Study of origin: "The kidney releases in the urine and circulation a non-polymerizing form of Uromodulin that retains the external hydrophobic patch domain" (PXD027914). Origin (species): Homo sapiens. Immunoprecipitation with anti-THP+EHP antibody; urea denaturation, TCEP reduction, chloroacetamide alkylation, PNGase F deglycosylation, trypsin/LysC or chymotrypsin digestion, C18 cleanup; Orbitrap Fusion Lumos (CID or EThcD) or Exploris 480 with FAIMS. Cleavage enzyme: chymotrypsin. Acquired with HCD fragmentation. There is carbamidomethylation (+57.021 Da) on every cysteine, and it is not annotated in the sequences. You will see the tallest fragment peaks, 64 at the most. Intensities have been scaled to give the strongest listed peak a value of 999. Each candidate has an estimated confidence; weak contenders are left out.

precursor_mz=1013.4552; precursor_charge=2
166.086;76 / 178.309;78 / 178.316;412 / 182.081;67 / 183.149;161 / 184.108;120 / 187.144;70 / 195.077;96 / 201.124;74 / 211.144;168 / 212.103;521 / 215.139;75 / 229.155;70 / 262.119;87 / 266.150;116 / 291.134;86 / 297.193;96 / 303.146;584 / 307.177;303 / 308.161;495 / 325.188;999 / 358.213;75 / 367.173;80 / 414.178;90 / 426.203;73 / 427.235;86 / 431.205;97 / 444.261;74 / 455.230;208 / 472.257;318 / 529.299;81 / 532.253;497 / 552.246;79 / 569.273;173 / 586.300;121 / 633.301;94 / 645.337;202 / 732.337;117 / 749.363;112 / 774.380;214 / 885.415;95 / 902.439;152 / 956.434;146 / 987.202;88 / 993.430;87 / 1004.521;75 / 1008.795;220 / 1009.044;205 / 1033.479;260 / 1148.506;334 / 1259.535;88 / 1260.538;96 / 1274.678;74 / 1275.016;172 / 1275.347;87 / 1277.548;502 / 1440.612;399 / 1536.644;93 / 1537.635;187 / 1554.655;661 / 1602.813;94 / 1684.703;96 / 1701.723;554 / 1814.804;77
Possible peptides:
1. NPLFNYEDMQEITQHF (confidence 0.99)
Modified residues: none | Intensity explained: 81% | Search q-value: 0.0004 | Taxon: Homo sapiens
Marked peaks: 325.188 b3, 1554.655 y12, 303.146 y2, 1701.723 y13, 212.103 b2, 1277.548 y10, 532.253 y4, 308.161 b3-NH3, 1440.612 y11, 1148.506 y9, 472.257 b4, 307.177 b3-H2O, 1033.479 y8, 774.380 y6, 455.230 b4-NH3, 645.337 y5, 1537.635 y12-NH3, 569.273 b5-NH3, 211.144 internal-PL, 183.149 internal-PL-CO, 902.439 y7, 956.434 y15++, 586.300 b5, 184.108 a2, 732.337 b6-NH3, 749.363 b6, 431.205 y3, 195.077 b2-NH3, 297.193 a3, 1684.703 y13-NH3, 1260.538 y10-H2O iso1, 885.415 y7-NH3, 1536.644 y12-H2O, 414.178 y3-NH3, 1259.535 y10-H2O, 993.430 b8, 262.119 internal-FN, 367.173 internal-TQH, 1814.804 y14, 166.086 y1, 215.139 internal-IT, 358.213 internal-PLF, 444.261 a4, 187.144 internal-IT-CO